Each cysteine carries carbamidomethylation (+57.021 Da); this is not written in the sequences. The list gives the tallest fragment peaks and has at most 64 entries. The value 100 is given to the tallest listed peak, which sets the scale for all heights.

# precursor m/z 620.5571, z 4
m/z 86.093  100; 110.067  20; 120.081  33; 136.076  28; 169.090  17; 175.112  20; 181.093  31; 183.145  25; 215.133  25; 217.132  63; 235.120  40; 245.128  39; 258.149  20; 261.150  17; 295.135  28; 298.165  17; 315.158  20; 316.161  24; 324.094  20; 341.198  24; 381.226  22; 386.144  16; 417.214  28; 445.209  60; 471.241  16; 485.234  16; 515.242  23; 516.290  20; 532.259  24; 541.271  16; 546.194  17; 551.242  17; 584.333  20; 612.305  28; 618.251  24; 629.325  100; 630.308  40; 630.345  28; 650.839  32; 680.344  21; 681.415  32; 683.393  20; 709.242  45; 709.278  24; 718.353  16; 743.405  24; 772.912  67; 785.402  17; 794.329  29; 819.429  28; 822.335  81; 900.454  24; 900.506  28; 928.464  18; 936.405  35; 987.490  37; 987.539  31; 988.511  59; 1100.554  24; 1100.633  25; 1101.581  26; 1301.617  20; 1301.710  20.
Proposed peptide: YCPAGCLLPFAEISGTIPHGYR (90%)
Modifications: only the fixed ones
Explained intensity: 37%
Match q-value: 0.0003
Neutral mass: 2478.199 Da
Annotated peaks:
m/z 86.093: L/I immonium
m/z 629.325: y5
m/z 822.335: b7
m/z 772.912: y14^2
m/z 445.209: internal-PFAE
m/z 709.242: b6
m/z 987.490: y9
m/z 120.081: F immonium
m/z 650.839: y12^2
m/z 794.329: a7
m/z 136.076: Y immonium
m/z 532.259: y4
m/z 900.454: y8
m/z 515.242: y4-NH3
m/z 315.158: y5^2

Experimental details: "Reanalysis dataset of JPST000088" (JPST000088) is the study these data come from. Organism: Homo sapiens. The digesting enzyme was trypsin. Run on TripleTOF 5600.